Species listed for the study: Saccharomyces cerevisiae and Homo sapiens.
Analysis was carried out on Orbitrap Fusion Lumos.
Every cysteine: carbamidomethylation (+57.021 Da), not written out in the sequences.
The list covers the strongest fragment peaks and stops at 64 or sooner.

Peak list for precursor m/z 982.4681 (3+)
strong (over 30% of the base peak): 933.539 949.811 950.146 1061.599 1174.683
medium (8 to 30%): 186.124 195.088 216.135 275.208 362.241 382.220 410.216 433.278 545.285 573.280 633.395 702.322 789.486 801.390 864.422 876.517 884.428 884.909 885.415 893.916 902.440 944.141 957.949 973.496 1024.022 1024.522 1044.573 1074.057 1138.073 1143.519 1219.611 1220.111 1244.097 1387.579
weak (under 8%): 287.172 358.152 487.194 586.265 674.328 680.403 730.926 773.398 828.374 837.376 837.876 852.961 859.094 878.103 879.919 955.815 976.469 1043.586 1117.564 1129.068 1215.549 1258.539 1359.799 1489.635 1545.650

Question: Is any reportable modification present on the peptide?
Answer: Yes, this peptide has phosphorylation on S10.

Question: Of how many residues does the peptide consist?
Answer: Residues: 28.

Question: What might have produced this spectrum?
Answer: SKGHYEVTGS[Phospho]DDETGKLQGSGVSLASKK 95%

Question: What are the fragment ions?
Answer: 275.208: y2 +KK, 362.241: y3 +S, 433.278: y4 +A, 633.395: y6 +SL, 789.486: y8 +GV, 876.517: y9 +S, 933.539: y10 +G, 1061.599: y11 +Q, 1174.683: y12 +L, 1359.799: y14 +GK, 680.403: y14^2, 730.926: y15^2 +T, 852.961: y17^2 +DE, 216.135: b2 +SK, 410.216: b4 +GH, 573.280: b5 +Y, 702.322: b6 +E, 801.390: b7 +V, 902.440: b8 +T, 1043.586: y11-18, 1044.573: y11-17, 973.496: y20-98^2, 1024.022: y21-98^2, 1138.073: y23-98^2, 1219.611: y24-98^2, 884.428: b8-18, 885.415: b8-17, 1143.519: b11-98, 1258.539: b12-98, 1387.579: b13-98, 1545.650: b15-98, 837.376: b16-98^2, 893.916: b17-98^2, 957.949: b18-98^2, 382.220: a4, 545.285: a5, 674.328: a6, 773.398: a7, 949.811: p-98^3, 976.469: p-18^3, 186.124: internal KG, 195.088: internal GH, 287.172: internal TGK, 358.152: internal GHY, 487.194: internal GHYE, 837.876: b16-98^2 M+1, 950.146: p-98^3 M+1, 1024.522: y21-98^2 M+1, 1220.111: y24-98^2 M+1

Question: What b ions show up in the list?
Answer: b2, b4, b5, b6, b7 and b8.